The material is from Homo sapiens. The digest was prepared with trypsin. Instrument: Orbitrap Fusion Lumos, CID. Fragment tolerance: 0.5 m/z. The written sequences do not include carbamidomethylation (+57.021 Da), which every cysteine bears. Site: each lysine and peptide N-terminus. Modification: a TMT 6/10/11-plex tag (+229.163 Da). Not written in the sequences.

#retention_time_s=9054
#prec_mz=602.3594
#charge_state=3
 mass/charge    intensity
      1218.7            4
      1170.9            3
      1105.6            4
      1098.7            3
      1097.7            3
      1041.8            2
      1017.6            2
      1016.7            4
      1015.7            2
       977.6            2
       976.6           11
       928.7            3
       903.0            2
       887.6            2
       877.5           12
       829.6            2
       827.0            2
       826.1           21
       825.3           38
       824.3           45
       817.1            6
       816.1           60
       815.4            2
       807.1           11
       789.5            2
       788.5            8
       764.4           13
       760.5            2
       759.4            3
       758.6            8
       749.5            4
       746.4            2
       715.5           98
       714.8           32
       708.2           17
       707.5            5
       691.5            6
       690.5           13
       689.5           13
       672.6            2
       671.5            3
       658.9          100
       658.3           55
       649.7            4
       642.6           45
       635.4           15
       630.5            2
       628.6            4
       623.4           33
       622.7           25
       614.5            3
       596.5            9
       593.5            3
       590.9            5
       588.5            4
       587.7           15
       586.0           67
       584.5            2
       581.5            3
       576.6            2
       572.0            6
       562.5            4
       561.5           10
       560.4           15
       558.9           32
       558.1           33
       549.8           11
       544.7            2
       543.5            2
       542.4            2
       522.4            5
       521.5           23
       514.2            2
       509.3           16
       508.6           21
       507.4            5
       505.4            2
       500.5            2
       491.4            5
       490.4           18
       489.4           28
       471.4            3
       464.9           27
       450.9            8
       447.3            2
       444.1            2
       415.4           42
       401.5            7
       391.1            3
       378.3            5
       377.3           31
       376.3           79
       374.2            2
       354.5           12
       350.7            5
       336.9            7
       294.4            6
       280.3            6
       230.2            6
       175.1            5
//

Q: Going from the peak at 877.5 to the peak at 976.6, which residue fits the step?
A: The match is valine (V): gap 99.1, residue mass 99.1.

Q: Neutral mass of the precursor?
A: 1804.056 Da [(m/z − 1.00728) × 3].

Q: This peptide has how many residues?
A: 11 amino acid residues.

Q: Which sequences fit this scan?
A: KIEVIEIMTDR
Assignment confidence: 99%
Other candidates: -

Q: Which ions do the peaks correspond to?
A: 586.0 b6++, 816.1 b10++, 642.6 b7++, 415.4 b3++, 464.9 b4++, 521.5 b5++, 708.2 b8++, 635.4 y5, 764.4 y6, 877.5 y7, 976.6 y8, 807.1 b10-H2O++, 596.5 p-H2O+++, 758.6 b9++, 175.1 y1, 1105.6 y9, 1218.7 y10, 928.7 b4, 391.1 y3, 1170.9 b6, 829.6 b3, 1041.8 b5, 977.6 y8 M+1